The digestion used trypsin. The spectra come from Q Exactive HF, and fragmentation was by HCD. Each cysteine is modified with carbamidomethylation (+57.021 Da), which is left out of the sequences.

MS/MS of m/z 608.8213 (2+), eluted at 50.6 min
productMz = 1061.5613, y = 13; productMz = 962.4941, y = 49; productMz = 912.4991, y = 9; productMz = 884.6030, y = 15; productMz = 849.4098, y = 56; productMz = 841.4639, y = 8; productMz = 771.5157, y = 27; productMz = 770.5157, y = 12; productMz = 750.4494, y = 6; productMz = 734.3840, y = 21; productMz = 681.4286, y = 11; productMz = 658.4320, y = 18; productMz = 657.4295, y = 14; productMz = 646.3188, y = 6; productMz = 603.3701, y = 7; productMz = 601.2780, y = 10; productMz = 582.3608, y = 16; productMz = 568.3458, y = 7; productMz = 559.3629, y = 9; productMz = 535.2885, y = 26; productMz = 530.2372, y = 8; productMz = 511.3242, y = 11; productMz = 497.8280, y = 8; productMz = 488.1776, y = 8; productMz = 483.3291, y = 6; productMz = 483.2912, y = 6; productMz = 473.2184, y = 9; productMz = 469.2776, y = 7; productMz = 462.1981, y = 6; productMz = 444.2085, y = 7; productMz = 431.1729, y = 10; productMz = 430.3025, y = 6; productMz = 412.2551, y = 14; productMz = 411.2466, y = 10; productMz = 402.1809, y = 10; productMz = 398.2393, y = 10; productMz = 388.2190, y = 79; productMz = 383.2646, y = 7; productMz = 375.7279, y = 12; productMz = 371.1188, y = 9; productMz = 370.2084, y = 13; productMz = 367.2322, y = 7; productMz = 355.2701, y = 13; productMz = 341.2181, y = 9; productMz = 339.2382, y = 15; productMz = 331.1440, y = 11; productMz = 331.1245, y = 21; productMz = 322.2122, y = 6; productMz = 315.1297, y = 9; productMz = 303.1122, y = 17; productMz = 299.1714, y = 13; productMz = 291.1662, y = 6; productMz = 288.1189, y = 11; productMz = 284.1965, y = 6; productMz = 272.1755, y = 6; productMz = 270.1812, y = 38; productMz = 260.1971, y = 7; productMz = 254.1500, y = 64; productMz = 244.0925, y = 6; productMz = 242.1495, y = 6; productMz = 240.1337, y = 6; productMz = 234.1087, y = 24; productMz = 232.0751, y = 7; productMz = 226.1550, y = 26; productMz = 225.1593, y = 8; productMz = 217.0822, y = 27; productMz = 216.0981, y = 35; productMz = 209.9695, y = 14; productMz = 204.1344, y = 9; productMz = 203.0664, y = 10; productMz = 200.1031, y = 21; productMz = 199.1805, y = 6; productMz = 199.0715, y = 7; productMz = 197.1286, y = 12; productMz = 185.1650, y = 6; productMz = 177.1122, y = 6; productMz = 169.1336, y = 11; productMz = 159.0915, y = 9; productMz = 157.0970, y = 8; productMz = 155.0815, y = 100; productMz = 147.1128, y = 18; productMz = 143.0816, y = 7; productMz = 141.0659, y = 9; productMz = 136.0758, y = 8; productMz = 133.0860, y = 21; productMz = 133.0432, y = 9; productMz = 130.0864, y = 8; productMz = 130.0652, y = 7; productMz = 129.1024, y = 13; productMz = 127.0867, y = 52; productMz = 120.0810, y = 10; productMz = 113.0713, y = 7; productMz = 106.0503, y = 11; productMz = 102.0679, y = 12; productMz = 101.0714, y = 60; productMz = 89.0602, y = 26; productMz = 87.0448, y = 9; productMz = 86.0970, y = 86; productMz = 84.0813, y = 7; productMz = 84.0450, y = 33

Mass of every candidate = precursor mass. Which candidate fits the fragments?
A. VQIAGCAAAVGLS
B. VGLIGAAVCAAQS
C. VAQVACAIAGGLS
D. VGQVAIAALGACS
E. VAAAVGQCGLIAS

Option B.

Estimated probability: 99%
Ion assignments: 84.0450: imm(Q-17); 86.0970: imm(L/I); 101.0714: imm(Q); 106.0503: y1; 129.1024: a2; 133.0432: imm(C(cam)); 157.0970: b2; 216.0981: y2-18; 217.0822: y2-17; 234.1087: y2; 270.1812: b3; 288.1189: y3-17; 355.2701: a4; 383.2646: b4; 483.3291: a6; 511.3242: b6; 582.3608: b7; 681.4286: b8; 841.4639: b9; 912.4991: b10
Probably co-isolated: SDQLLVQGLLK, 2+, precursor 607.36. Ions: 147.1128: y1; 203.0664: b2; 260.1971: y2; 331.1245: b3; 430.3025: y4; 444.2085: b4; 657.4295: y6; 770.5157: y7